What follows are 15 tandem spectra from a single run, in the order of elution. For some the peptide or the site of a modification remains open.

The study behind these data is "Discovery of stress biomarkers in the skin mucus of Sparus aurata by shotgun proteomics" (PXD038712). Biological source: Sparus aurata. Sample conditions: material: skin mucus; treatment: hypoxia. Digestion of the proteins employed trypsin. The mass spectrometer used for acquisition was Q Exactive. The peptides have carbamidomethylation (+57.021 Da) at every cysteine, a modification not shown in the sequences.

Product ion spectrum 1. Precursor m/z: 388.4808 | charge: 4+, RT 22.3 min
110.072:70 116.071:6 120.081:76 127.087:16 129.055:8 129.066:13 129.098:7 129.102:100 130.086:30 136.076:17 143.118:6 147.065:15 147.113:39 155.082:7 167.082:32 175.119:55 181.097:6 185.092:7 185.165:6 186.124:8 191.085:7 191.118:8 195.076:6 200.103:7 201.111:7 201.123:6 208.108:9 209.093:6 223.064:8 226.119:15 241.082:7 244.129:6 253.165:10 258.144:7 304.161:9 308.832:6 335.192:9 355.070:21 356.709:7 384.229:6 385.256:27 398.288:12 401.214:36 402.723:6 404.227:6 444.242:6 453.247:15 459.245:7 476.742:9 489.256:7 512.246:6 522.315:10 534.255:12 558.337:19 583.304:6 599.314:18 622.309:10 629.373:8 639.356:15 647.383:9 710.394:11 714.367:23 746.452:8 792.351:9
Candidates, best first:
#1 IRKPTLDKPTPER, probability 90%
Theoretical neutral mass: 1549.8940 Da
Share of listed intensity explained: 16%
Fragment matches: y1 at 175.119, y2 at 304.161, y3 at 401.214, y3^2 at 201.111, y5 at 599.314, b3 at 398.288, b2-17 at 253.165, b2-17^2 at 127.087

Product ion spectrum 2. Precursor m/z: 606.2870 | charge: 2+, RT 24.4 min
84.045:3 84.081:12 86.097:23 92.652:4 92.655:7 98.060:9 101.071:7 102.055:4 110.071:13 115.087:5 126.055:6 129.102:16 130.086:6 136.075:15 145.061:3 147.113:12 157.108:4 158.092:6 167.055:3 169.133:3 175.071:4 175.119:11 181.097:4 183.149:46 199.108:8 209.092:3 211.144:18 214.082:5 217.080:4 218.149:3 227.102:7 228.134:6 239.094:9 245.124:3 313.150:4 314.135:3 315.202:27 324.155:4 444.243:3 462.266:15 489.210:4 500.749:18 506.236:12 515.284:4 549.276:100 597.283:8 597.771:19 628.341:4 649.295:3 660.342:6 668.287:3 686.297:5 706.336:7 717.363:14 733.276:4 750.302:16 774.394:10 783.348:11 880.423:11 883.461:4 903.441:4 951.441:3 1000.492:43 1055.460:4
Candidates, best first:
#1 RFSDEDLSSR, probability 90%
Theoretical neutral mass: 1210.5578 Da
Share of listed intensity explained: 22%
Fragment matches: y1 at 175.119, y4 at 462.266, y6 at 706.336, y9 at 1055.460, b4 at 506.236, b6 at 750.302, y1-18 at 157.108, y1-17 at 158.092, y2-17 at 245.124, b4-17 at 489.210, b6-17 at 733.276, p-18^2 at 597.283, p-17^2 at 597.771, immonium E-18 at 84.045, immonium L/I at 86.097, immonium E at 102.055

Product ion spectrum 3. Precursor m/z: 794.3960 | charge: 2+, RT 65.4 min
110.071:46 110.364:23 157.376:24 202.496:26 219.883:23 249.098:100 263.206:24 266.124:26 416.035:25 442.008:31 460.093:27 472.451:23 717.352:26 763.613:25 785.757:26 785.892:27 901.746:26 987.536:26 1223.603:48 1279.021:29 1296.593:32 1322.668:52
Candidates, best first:
#1 QHVTPEMTEFLQK, probability 60%
Fragment matches: y10 at 1223.603, y11 at 1322.668, b2 at 266.124, b2-17 at 249.098, b11-17 at 1296.593, p-17^2 at 785.892, immonium H at 110.071

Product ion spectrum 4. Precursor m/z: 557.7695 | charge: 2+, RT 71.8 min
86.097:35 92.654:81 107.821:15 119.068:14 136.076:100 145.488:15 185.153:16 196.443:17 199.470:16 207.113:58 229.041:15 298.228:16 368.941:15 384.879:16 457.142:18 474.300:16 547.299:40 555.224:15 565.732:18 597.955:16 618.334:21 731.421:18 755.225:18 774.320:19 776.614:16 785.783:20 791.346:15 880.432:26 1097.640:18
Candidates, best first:
#1 YADFAPQFR, probability 90%
Theoretical neutral mass: 1113.5243 Da
Share of listed intensity explained: 34%
Fragment matches: y4 at 547.299, y5 at 618.334, y7 at 880.432, a2 at 207.113, immonium Y at 136.076

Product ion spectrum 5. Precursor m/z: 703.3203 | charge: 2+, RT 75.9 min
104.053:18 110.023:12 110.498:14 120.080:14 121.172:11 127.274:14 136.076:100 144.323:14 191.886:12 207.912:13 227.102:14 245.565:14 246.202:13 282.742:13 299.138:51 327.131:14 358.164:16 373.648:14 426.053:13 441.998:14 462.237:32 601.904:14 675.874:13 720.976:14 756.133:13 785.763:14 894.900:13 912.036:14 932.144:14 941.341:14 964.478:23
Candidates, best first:
#1 YYDPELYPSMK, probability 90%
Theoretical neutral mass: 1404.6272 Da
Share of listed intensity explained: 44%
Fragment matches: y4 at 462.237, y8 at 964.478, b2 at 327.131, a2 at 299.138, int PE at 227.102, immonium M at 104.053, immonium Y at 136.076

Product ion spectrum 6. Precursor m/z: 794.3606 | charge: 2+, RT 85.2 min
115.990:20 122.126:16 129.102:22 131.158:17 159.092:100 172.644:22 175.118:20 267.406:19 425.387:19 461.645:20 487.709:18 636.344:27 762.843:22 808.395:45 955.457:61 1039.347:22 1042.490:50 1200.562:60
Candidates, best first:
#1 NSWGTSFGDQGYIR, probability 90%
Theoretical neutral mass: 1586.7114 Da
Share of listed intensity explained: 63%
Fragment matches: y1 at 175.118, y5 at 636.344, y7 at 808.395, y8 at 955.457, y9 at 1042.490, y11 at 1200.562, immonium W at 159.092

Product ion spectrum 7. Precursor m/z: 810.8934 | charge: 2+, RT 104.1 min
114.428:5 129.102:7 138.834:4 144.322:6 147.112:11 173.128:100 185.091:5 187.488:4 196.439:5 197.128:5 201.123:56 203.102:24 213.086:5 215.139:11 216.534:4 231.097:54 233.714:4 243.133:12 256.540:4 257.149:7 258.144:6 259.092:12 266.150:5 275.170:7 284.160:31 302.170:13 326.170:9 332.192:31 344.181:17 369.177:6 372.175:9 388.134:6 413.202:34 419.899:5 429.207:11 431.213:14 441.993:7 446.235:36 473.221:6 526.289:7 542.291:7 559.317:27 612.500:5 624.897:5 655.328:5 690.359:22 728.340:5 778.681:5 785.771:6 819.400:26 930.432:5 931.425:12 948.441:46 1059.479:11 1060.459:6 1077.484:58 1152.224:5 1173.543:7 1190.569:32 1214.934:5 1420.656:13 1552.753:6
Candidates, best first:
#1 SITELEEEMLNGQK, probability 99%
Theoretical neutral mass: 1619.7713 Da
Share of listed intensity explained: 88%
Fragment matches: y1 at 147.112, y2 at 275.170, y3 at 332.192, y4 at 446.235, y5 at 559.317, y6 at 690.359, y7 at 819.400, y8 at 948.441, y9 at 1077.484, y10 at 1190.569, y12 at 1420.656, b2 at 201.123, b3 at 302.170, b4 at 431.213, b8 at 931.425, y1-18 at 129.102, y2-17 at 258.144, y4-17 at 429.207, y5-17 at 542.291, y8-18 at 930.432, y9-18 at 1059.479, y9-17 at 1060.459, y10-17 at 1173.543, b3-18 at 284.160, b4-18 at 413.202, b5-18 at 526.289, b6-18 at 655.328, a2 at 173.128, int IT-18 at 197.128, int TE-28 at 203.102, int TE-18 at 213.086, int IT at 215.139, int TE at 231.097, int EL at 243.133, int EE at 259.092, int ITE-18 at 326.170, int ITE at 344.181, int ELE at 372.175, int EEE at 388.134, int TELE at 473.221

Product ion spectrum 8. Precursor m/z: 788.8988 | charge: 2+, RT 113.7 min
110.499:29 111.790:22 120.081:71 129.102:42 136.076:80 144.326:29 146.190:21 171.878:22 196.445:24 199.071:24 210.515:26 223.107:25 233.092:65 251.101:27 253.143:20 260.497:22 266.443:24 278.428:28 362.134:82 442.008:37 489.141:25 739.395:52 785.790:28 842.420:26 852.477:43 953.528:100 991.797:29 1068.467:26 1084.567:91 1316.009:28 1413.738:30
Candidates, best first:
#1 YSELMTLTSQYIK, probability 99%
Theoretical neutral mass: 1575.7854 Da
Share of listed intensity explained: 53%
Fragment matches: y6 at 739.395, y7 at 852.477, y8 at 953.528, y9 at 1084.567, y12 at 1413.738, b2 at 251.101, y1-18 at 129.102, b2-18 at 233.092, b3-18 at 362.134, a2 at 223.107, immonium Y at 136.076

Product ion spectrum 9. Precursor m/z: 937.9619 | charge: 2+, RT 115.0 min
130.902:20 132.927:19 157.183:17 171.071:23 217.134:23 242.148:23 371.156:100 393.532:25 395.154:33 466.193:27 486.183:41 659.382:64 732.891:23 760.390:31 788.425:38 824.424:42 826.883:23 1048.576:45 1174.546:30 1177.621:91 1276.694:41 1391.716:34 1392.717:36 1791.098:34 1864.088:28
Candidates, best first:
#1 [+42.0106]-ADPSADVEFLEGAEVRK, probability 90%
Theoretical neutral mass: 1873.9058 Da
Share of listed intensity explained: 56%
Fragment matches: y6 at 659.382, y7 at 788.425, y9 at 1048.576, y10 at 1177.621, y11 at 1276.694, y12 at 1391.716, b4-18 at 395.154, b5-18 at 466.193, int DPSA at 371.156, y12 13C at 1392.717

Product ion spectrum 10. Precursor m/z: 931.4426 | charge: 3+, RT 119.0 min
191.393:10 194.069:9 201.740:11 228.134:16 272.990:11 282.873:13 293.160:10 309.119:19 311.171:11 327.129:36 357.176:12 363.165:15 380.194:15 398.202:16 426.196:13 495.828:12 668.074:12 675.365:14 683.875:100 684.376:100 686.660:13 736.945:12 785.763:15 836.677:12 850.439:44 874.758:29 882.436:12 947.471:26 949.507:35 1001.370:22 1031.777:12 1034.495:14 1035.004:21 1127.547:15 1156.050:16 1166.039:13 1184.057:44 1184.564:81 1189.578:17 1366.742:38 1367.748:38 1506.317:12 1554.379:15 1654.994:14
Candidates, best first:
#1 DGPGVGGGQSSPEGEDPSVSLFREYLR, probability 60%
Fragment matches: y11 at 1366.742, y11^2 at 683.875, y16^2 at 947.471, y18^2 at 1034.495, y22^2 at 1184.057, b4 at 327.129, b5 at 426.196, y11-17^2 at 675.365, b4-18 at 309.119, a5 at 398.202, int GPGV at 311.171, y11^2 13C at 684.376, y18^2 13C at 1035.004, y22^2 13C at 1184.564, y11 13C at 1367.748

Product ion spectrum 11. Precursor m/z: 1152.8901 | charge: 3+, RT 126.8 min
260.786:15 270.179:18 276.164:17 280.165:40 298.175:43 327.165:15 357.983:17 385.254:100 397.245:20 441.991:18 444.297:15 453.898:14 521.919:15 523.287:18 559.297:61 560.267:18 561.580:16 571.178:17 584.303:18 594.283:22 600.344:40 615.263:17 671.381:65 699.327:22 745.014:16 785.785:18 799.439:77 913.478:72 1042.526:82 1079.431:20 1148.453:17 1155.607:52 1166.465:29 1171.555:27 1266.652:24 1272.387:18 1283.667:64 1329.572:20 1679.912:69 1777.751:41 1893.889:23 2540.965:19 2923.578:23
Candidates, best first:
#1 SSMDGEPDLFSPTSPSAAPVTVQLENGAASQPIR, probability 90%
Theoretical neutral mass: 3455.6515 Da
Share of listed intensity explained: 64%
Fragment matches: y3 at 385.254, y5 at 600.344, y6 at 671.381, y8 at 799.439, y9 at 913.478, y10 at 1042.526, y11 at 1155.607, y12 at 1283.667, y16 at 1679.912, b10 at 1079.431, b11 at 1166.465, b18 at 1777.751, b11-18 at 1148.453, int PVT-18 at 280.165, int PVT at 298.175, int PSAA at 327.165, int PVTV at 397.245, int PSAAPV at 523.287, int PDLFS at 560.267

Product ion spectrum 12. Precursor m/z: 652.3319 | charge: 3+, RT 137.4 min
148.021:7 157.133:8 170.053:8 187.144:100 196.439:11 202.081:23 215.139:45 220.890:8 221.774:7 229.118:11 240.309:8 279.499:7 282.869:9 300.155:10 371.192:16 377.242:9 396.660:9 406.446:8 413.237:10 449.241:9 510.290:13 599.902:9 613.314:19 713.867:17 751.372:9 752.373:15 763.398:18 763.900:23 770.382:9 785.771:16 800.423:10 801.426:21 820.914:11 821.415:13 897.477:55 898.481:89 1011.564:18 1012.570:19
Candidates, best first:
#1 SNIDVMFEAYINNLRR, probability 90%
Theoretical neutral mass: 1953.9731 Da
Share of listed intensity explained: 17%
Fragment matches: y8^2 at 510.290, y11^2 at 713.867, y12^2 at 763.398, y13^2 at 820.914, b2 at 202.081, y12^2 13C at 763.900, y13^2 13C at 821.415

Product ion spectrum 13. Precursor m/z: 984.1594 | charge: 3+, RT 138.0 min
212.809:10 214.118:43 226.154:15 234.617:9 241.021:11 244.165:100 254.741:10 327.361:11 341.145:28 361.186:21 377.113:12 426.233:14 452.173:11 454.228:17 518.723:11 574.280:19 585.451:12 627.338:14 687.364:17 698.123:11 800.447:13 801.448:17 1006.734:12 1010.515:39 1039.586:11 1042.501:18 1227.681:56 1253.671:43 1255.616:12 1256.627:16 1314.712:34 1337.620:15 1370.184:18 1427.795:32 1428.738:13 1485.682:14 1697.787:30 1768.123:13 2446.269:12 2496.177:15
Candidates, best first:
#1 NVFSFYLNRNPDTEPGGELLLGGTDPK, probability 90%
Theoretical neutral mass: 2949.4509 Da
Share of listed intensity explained: 47%
Fragment matches: y2 at 244.165, y6 at 574.280, y7 at 687.364, y8 at 800.447, y13 at 1253.671, y13^2 at 627.338, b2 at 214.118, b3 at 361.186, b10 at 1255.616, b14 at 1697.787, y2-18 at 226.154, int EPGG at 341.145, int PGGEL at 454.228, b10 13C at 1256.627

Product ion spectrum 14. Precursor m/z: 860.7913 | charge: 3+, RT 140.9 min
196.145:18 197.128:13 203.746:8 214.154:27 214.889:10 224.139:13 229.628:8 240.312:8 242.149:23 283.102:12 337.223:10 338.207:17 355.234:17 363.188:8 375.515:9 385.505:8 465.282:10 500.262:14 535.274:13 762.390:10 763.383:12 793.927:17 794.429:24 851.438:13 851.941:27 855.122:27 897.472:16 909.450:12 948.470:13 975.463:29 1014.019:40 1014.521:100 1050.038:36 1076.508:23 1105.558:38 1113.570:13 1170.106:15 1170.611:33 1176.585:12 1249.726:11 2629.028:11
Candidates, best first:
#1 QLLQAPLDDAQEILQTRFPMPR, probability 90%
Theoretical neutral mass: 2579.3530 Da
Share of listed intensity explained: 55%
Fragment matches: y4 at 500.262, y13^2 at 793.927, y14^2 at 851.438, y17^2 at 1014.019, y19^2 at 1113.570, y20^2 at 1170.106, b2 at 242.149, b3 at 355.234, y8-18 at 1014.521, b2-18 at 224.139, b3-18 at 337.223, b3-17 at 338.207, b4-18 at 465.282, b11-17 at 1176.585, a2 at 214.154, p-17^3 at 855.122, y13^2 13C at 794.429, y20^2 13C at 1170.611

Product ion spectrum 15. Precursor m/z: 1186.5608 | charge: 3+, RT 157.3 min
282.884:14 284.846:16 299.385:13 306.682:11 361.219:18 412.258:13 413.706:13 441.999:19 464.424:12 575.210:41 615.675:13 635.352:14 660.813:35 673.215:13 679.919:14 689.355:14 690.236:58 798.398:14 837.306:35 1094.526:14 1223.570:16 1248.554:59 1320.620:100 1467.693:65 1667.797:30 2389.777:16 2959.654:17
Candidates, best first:
#1 [-17.0265]-QYGNEDFLANLIAQACVSIFPESGNFNVDSVR, probability 90%
Theoretical neutral mass: 3556.6569 Da
Share of listed intensity explained: 73%
Fragment matches: y3 at 361.219, y6 at 689.355, y10 at 1094.526, y11 at 1223.570, y12 at 1320.620, y12^2 at 660.813, y13 at 1467.693, y15 at 1667.797, b5 at 575.210, b6 at 690.236, b7 at 837.306, b11 at 1248.554, b6-17 at 673.215, int LANL at 412.258